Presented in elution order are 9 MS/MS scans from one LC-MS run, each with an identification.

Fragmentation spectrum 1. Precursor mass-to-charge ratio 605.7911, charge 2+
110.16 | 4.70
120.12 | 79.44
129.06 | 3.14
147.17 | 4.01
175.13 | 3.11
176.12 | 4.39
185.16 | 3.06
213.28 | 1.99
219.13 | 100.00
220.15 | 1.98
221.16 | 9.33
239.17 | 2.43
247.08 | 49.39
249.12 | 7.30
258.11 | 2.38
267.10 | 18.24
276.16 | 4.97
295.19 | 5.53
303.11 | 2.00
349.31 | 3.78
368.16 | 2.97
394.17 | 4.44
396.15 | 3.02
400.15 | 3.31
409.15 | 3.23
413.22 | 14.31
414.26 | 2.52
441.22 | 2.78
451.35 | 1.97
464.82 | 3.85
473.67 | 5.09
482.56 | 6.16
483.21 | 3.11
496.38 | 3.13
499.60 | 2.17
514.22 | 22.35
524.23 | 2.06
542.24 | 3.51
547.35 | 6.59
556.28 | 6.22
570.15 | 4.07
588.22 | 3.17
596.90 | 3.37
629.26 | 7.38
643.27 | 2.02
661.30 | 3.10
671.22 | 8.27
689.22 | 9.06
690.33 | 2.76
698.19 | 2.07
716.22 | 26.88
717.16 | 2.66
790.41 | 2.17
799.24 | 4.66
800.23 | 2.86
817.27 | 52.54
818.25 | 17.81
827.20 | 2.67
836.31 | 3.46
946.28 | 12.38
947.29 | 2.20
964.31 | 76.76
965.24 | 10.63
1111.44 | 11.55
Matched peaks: Imm-H 110.16; Imm-F 120.12; y1-H2O 129.06; y1 147.17; a2 219.13; b2 247.08; y2-H2O 258.11; y2 276.16; b3 394.17; y3-NH3 396.15; y7 2+ 409.15; y3 413.22; y3 iso1 414.26; y4 514.22; y9 2+ 556.28; parent-H2O 2+ 596.90; y5 629.26; y6-H2O 698.19; y6 716.22; y6 iso1 717.16; y7-H2O 799.24; y7 817.27; y7 iso1 818.25; y8-H2O 946.28; y8 964.31; y8 iso1 965.24; y9 1111.44
Candidate: VFFTSDTHEK - 99%

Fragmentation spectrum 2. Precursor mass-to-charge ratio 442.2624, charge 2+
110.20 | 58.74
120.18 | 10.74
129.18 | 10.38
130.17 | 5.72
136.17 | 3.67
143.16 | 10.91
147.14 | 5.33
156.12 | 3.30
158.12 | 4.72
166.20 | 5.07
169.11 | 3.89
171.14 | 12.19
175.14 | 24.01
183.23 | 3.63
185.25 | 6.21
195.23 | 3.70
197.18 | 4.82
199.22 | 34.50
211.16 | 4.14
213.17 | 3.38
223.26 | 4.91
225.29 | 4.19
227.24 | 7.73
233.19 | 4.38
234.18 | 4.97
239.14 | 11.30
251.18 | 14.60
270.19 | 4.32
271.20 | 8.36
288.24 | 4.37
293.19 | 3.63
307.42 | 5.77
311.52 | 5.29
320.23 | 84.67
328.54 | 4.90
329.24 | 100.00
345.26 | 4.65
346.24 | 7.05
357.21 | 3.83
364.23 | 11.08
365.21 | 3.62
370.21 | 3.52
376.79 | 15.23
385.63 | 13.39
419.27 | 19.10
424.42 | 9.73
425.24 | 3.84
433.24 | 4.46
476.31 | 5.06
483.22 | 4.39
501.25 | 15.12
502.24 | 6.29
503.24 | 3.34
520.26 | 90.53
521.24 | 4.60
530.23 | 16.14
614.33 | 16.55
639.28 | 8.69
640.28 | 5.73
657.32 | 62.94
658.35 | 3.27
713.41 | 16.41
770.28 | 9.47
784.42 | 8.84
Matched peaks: Imm-H 110.20; y1-NH3 158.12; y1 175.14; a2 199.22; b2 227.24; y2-H2O 270.19; y2-NH3 271.20; y2 288.24; y5-H2O 2+ 320.23; y5 2+ 329.24; b3-H2O 346.24; b3 364.23; b3 iso1 365.21; y6-H2O 2+ 376.79; y6 2+ 385.63; y3 419.27; y4 520.26; y4 iso1 521.24; y5-H2O 639.28; y5 657.32; y5 iso1 658.35; y6 770.28
Candidate: LLHTMLR - 99%

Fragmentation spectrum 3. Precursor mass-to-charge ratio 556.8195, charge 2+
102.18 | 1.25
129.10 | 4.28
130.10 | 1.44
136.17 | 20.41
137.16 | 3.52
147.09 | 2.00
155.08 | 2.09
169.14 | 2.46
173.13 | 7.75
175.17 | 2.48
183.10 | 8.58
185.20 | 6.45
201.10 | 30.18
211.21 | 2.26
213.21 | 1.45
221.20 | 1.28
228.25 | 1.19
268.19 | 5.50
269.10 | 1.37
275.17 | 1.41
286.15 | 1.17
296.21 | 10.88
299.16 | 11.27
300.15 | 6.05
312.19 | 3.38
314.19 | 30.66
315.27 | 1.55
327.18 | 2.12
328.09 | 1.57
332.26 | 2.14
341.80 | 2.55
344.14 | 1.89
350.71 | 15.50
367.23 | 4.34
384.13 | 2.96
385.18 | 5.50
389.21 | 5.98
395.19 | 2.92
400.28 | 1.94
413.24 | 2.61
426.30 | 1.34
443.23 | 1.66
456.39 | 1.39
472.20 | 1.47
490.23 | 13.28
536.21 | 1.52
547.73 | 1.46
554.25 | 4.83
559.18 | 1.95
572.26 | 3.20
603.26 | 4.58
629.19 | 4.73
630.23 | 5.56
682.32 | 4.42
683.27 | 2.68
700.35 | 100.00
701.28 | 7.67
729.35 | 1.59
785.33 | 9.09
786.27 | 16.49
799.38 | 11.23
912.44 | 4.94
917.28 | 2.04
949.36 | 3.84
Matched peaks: y1-H2O 129.10; y1 147.09; a2 173.13; b2-H2O 183.10; b2 201.10; y2 275.17; b3-H2O 296.21; b3 or y3-H2O 314.19; y3 332.26; y7 2+ 350.71; a4 385.18; y4 389.21; b4-H2O 395.19; b4 413.24; y5 490.23; y6 603.26; y7-H2O 682.32; y7 700.35; y7 iso1 701.28; y8 799.38; y9 912.44
Candidate: EALVPLTGGQK - 99%

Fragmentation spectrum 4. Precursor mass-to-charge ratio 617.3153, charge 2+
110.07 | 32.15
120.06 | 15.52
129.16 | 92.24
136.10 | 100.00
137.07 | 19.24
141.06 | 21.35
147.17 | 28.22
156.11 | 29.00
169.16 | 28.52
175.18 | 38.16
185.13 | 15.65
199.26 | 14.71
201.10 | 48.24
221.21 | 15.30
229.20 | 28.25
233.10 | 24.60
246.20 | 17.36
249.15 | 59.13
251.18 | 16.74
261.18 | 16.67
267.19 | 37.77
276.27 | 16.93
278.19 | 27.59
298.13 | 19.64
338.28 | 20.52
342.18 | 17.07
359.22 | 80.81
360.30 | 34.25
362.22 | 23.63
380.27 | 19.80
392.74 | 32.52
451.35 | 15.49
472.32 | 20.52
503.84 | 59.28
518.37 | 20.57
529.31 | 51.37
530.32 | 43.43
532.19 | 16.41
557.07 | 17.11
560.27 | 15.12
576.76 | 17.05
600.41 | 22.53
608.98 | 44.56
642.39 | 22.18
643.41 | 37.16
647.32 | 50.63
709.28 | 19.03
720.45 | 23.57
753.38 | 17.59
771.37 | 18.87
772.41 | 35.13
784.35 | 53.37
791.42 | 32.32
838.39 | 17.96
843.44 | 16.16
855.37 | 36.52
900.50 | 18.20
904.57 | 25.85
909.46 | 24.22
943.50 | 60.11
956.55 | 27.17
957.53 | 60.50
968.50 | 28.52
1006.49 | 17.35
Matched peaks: y1 175.18; b2-NH3 261.18; b2 278.19; y3-NH3 342.18; y3 359.22; y4 472.32; y5 529.31; y6 642.39; y7-H2O 753.38; y7 771.37; y10 956.55
Candidate: YNGGAEIGIPSR - 99%

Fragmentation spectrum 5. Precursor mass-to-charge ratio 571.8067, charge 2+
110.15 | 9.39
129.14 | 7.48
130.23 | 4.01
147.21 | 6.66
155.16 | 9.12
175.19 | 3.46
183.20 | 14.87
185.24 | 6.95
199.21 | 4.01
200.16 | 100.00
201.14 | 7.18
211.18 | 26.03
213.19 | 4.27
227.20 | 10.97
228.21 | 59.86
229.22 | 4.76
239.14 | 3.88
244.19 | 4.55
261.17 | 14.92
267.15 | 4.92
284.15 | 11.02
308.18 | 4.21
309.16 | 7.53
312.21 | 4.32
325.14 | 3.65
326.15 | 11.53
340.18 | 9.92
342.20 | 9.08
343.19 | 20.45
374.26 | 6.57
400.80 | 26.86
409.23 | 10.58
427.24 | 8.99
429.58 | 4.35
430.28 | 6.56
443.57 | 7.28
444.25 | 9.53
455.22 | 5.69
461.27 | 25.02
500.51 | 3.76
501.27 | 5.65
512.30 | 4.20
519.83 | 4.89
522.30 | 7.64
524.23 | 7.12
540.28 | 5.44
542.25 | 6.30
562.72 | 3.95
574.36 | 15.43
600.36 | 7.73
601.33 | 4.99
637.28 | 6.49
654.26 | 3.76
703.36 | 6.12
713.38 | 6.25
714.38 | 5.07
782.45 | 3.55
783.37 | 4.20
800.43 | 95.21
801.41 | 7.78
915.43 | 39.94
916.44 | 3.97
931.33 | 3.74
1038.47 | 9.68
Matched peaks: y1-H2O 129.14; y1 147.21; a2 200.16; b2-NH3 211.18; b2 228.21; y2-NH3 244.19; y2 261.17; b3-H2O 325.14; b3-NH3 326.15; b3 343.19; y3 374.26; y7 2+ 400.80; y4-NH3 444.25; y4 461.27; y5 574.36; y6 703.36; y7-H2O 782.45; y7-NH3 783.37; y7 800.43; y7 iso1 801.41; y8 915.43; y8 iso1 916.44
Candidate: NLDPEISINK - 99%

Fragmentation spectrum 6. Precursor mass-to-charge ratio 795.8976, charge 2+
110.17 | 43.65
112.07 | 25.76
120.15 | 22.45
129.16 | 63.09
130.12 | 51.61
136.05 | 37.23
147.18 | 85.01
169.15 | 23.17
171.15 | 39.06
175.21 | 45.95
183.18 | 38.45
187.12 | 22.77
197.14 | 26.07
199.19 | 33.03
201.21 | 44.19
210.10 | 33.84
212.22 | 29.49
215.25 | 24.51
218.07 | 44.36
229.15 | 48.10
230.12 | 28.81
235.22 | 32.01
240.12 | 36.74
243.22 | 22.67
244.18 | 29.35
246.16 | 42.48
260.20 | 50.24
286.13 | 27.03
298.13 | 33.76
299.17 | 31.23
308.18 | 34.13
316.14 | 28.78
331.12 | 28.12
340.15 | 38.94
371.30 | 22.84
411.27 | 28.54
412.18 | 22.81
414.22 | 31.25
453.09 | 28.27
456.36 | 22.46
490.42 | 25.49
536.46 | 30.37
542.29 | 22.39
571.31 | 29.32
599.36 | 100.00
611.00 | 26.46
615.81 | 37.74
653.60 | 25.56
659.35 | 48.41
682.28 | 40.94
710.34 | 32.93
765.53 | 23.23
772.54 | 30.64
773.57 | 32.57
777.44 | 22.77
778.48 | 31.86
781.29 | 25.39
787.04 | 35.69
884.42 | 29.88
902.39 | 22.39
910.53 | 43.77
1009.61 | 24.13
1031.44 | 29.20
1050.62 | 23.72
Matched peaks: y1-H2O 129.16; y1 147.18; b2 218.07; y2-NH3 243.22; y2 260.20; b3 331.12; y3-H2O 371.30; b4-H2O or y7 2+ 414.22; b5-H2O 542.29; y5 599.36; parent-H2O 2+ 787.04; y8 884.42; y9 1031.44
Candidate: GC(cam)LTQM(ox)GDIPLEIK - 99%

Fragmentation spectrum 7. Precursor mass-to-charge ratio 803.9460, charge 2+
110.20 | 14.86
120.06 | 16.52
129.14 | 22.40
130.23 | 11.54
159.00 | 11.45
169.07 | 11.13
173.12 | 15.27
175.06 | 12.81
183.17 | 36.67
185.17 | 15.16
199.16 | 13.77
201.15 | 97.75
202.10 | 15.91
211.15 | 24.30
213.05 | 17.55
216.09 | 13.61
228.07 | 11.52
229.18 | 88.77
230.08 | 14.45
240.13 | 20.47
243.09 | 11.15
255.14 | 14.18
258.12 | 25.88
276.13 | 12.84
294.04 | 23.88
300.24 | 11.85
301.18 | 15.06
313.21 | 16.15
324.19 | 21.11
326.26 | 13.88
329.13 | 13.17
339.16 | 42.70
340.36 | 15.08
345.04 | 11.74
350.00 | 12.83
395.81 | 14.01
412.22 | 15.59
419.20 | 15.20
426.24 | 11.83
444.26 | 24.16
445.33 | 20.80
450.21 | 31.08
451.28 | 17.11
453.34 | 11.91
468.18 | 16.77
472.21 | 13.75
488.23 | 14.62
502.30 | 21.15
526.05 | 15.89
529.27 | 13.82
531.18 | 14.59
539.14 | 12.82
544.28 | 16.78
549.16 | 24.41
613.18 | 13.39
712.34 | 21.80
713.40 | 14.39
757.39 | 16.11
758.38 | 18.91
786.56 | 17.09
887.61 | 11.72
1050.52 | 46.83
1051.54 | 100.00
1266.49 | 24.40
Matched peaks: Imm-F 120.06; y1-H2O 129.14; a2 201.15; b2 229.18; y2-H2O 276.13; y2 294.04; b3-H2O 324.19; y4 450.21; b5-H2O 468.18; a6 529.27; y5-H2O 531.18; b6-H2O 539.14; y5 549.16; y6 712.34; y9 1050.52
Candidate: EVISGAPLQYVGVFK - 90%

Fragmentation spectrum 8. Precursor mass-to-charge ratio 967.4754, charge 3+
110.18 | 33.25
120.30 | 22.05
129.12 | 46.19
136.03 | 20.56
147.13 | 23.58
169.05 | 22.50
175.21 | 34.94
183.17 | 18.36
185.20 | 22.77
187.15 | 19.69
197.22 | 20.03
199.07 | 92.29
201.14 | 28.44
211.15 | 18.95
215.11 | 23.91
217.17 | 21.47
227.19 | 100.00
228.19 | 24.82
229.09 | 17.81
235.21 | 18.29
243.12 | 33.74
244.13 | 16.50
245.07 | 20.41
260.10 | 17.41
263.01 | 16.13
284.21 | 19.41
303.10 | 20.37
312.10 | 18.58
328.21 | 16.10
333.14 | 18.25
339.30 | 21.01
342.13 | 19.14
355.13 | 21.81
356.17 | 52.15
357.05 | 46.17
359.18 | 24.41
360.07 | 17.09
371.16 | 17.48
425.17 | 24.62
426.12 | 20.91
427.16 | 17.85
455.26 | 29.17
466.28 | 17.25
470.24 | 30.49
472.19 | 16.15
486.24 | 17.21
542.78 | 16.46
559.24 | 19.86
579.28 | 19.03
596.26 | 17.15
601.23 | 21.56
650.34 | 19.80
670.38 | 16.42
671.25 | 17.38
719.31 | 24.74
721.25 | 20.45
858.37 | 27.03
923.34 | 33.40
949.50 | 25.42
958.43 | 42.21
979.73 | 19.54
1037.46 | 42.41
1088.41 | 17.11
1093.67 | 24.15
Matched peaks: Imm-H 110.18; Imm-Y 136.03; y1 175.21; a2 199.07; b2 227.19; y2 303.10; a3 328.21; b3 356.17; b4 455.26; y3 466.28; y4 579.28; y5 650.34; y12 2+ 719.31; y6 721.25; y7 858.37; y15 2+ 923.34; y17 2+ 1037.46; y9 1088.41
Candidate: LLEVQMLDITC(cam)FPHDTEHAALYQR - 99%

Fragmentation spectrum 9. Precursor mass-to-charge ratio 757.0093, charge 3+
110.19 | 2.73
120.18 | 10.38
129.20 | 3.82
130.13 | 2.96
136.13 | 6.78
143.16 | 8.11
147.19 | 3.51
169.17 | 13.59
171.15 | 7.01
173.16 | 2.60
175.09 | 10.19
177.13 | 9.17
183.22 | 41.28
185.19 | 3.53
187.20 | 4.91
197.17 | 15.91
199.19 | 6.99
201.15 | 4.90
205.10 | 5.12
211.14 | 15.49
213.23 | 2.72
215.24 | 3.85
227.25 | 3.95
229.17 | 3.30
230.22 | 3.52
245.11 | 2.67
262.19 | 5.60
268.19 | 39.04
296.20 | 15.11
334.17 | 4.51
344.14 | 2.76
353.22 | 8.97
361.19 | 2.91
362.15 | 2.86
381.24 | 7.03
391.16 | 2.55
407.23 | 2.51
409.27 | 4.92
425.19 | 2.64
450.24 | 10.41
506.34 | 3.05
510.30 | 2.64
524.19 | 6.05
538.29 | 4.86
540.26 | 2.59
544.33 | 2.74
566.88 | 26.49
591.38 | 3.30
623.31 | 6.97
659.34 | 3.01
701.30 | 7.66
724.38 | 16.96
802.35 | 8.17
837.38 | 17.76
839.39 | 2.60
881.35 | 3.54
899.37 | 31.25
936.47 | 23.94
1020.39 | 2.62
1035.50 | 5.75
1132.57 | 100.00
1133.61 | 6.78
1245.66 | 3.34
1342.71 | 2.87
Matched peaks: Imm-F 120.18; Imm-Y 136.13; y1 175.09; a2 177.13; b2 205.10; y2-NH3 245.11; y2 262.19; b3 334.17; y3 391.16; y7 2+ 450.24; y4 538.29; b6-NH3 659.34; y5 701.30; y6 802.35; b7 839.39; y7-H2O 881.35; y7 899.37
Candidate: GFEIDNYM(ox)VDGIPTYFESR - 99%

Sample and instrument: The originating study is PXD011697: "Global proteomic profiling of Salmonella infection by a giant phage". The sample material stems from Salmonella phage SPN3US. Sample details: material: cells; medium: M9CA medium with glucose. Enzymatic digestion was performed using trypsin. The measurements were made on Orbitrap Fusion Lumos. The fragment scans are low resolution (about ±0.5 m/z).